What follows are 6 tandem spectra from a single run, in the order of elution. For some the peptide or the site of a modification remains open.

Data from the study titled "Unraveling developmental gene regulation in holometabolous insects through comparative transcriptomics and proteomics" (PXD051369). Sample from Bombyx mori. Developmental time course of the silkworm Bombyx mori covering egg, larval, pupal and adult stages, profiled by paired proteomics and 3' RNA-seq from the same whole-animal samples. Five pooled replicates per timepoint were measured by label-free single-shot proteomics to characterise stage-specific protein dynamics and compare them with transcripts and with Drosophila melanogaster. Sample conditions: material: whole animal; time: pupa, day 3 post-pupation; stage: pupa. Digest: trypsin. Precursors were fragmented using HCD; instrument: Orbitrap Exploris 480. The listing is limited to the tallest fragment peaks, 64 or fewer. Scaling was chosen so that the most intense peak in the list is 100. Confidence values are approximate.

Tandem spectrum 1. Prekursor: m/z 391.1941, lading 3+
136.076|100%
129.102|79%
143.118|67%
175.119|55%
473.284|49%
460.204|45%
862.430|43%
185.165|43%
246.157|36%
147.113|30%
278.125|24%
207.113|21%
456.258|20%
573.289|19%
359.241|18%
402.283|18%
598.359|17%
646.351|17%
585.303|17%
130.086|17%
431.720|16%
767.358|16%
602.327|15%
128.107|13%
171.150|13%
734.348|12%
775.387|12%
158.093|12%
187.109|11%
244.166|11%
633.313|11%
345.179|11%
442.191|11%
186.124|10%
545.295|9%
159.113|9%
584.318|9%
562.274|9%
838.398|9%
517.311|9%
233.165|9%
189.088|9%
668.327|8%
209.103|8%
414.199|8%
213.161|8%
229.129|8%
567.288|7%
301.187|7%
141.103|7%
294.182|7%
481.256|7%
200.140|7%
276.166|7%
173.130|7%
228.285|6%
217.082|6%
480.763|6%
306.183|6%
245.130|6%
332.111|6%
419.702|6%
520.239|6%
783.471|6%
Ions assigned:
- y1-H2O, 129.102
- y1-NH3, 130.086
- imm Y, 136.076
- a1, 143.118
- y1, 147.113
- y2, 294.182
- a2, 306.183
- y7^2+, 419.702
- b4, 520.239
- y6, 767.358
- y7, 838.398
Putative IDs:
* (cam)-IYADDDKFK (70%)

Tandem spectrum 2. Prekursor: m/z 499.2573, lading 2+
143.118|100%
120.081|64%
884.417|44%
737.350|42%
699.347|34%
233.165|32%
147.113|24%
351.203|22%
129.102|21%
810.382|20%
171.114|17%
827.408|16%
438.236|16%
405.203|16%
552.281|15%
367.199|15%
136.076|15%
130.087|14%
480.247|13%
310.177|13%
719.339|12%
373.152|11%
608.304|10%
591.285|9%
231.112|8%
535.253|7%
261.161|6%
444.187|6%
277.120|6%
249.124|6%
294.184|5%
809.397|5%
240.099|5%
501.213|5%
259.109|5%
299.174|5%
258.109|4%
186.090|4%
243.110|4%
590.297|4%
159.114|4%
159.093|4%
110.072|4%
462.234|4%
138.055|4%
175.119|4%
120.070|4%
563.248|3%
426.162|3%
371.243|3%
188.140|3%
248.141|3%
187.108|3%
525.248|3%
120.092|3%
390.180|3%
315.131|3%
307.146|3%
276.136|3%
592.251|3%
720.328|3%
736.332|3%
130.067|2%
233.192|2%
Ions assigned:
- imm F, 120.081
- y1-H2O, 129.102
- y1-NH3, 130.087
- imm Y, 136.076
- a2, 143.118
- y1, 147.113
- b2, 171.114
- int(NA), 186.090
- int(NAG), 243.110
- int(QF-CO), 248.141
- int(QF), 276.136
- b3, 299.174
- y2, 310.177
- y3, 367.199
- int(QFN), 390.180
- y4, 438.236
- y8-NH3^2+, 462.234
- y5-NH3, 535.253
- y5, 552.281
- y6, 699.347
- y7-NH3, 810.382
- y7, 827.408
Putative IDs:
* GLQFNAGYK (90%)

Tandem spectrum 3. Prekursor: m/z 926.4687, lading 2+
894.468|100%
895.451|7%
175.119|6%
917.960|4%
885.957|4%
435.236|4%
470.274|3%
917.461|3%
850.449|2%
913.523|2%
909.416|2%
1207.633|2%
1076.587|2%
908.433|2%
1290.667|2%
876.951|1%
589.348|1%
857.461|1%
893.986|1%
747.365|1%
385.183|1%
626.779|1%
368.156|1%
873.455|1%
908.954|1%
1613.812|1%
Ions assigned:
- y1, 175.119
- b3-NH3, 368.156
- b3, 385.183
- b10^2+, 626.779
- p-CH4SO^2+, 894.468
- y8, 913.523
- p-H2O^2+, 917.461
- p-NH3^2+, 917.960
- y9, 1076.587
- y10, 1207.633
- y11-CH4SO, 1290.667
- b14-CH4SO, 1613.812
Putative IDs:
* (ac)-RGEIM(ox)MYANQQLLAR (35%)

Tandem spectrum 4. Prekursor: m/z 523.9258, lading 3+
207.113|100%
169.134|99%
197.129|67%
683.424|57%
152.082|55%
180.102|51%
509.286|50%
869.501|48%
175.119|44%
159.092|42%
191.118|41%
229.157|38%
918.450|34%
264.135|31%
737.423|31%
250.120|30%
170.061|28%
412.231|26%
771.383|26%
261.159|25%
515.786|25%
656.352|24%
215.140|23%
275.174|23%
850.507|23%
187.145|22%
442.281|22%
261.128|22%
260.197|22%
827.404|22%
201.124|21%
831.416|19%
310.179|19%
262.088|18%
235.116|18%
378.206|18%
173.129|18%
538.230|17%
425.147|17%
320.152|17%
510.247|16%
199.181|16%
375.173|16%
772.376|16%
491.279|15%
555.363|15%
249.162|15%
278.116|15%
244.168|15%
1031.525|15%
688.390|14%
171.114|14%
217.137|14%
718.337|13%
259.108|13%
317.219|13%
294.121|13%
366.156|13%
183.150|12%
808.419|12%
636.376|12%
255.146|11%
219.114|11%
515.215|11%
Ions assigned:
- b2-CH4SO, 197.129
- y2-NH3, 201.124
- y5^2+, 255.146
- b2, 261.128
- y3, 275.174
- b3, 375.173
- y4, 412.231
- y5, 509.286
- b4, 538.230
- y6, 656.352
- y7, 771.383
- y8, 918.450
- y9, 1031.525
Putative IDs:
* IM(ox)NYLFDFPHGAK selected as M+1 (99%)

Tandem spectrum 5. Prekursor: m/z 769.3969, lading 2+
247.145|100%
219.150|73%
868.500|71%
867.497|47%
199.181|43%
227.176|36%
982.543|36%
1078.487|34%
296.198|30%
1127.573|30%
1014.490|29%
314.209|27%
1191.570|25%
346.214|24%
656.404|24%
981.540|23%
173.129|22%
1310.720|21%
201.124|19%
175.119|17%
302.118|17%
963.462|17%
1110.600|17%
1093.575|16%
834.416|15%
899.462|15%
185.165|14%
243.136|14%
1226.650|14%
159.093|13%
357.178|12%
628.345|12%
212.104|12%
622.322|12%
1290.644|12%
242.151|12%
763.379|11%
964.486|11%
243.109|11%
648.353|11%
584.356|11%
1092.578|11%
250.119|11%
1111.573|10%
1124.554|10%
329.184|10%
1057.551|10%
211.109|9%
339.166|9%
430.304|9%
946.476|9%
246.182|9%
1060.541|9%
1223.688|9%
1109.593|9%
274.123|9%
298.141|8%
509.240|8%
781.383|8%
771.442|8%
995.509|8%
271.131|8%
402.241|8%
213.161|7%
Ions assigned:
- y1, 175.119
- a2, 219.150
- b2, 247.145
- b3, 346.214
- y5-CH4SO, 584.356
- y5, 648.353
- y6, 763.379
- y7, 834.416
- y8-CH4SO, 899.462
- y8, 963.462
- y9-CH4SO, 1014.490
- y9, 1078.487
- y10-CH4SO, 1127.573
- y10, 1191.570
- y11-CH4SO, 1226.650
- y11, 1290.644
Putative IDs:
* VFVLDEADVM(ox)INR selected as M+1 (99%)

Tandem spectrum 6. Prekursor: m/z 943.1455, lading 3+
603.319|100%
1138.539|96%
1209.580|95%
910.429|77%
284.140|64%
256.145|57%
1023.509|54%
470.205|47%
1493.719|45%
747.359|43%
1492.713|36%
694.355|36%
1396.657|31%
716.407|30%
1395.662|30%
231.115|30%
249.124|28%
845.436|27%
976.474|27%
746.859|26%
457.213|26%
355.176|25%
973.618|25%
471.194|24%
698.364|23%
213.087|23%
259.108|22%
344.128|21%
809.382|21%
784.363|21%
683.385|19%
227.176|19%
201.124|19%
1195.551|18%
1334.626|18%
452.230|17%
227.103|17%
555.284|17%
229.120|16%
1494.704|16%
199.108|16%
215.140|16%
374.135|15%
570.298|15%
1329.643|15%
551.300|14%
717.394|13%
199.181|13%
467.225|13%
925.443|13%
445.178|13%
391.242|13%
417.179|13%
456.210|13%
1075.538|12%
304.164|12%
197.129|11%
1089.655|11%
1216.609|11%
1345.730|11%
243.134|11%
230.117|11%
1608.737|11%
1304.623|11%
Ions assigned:
- a2, 215.140
- b2, 243.134
- b6, 784.363
- y9, 973.618
- b9, 1138.539
- b10, 1195.551
- y12, 1345.730
Putative IDs:
* ELEQHFPQEGWVEQDPYAILAVVK selected as M+2 (35%)